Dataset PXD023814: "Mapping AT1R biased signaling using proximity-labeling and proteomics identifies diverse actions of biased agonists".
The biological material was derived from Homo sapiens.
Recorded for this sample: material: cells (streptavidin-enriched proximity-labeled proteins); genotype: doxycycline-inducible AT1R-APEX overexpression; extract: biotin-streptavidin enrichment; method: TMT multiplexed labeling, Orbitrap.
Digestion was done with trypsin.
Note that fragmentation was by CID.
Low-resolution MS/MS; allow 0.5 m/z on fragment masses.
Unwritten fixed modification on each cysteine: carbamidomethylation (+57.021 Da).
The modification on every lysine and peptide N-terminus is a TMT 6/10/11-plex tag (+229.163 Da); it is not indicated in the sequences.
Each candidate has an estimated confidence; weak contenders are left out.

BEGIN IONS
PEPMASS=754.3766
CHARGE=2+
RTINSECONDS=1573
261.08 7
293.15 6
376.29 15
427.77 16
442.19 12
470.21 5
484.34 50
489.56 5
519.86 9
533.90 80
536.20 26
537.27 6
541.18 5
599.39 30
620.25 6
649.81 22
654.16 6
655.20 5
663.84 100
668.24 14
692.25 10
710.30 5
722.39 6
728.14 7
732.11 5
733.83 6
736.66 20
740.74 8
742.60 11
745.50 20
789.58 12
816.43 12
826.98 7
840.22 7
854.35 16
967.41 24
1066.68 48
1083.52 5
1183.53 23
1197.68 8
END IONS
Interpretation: EHTAWLVMEY
Confidence: 0.99
Next best: nothing close
Elemental formula: C67[13C]4H103N14[15N]O19S; Calculated monoisotopic mass: 1506.7380 Da; Error: +0.4 ppm; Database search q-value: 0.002; Specificity: one end was not made by the enzyme
Fragment assignments:
| m/z | ion |
|---|---|
| 293.15 | y2-H2O+ |
| 427.77 | b5++ |
| 442.19 | y3+ |
| 484.34 | b6++ |
| 533.90 | b7++ |
| 541.18 | y4+ |
| 599.39 | b8++ |
| 654.16 | y5+ |
| 663.84 | b9++ |
| 668.24 | b4+ |
| 745.50 | p-H2O++ |
| 840.22 | y6+ |
| 854.35 | b5+ |
| 967.41 | b6+ |
| 1066.68 | b7+ |
| 1197.68 | b8+ |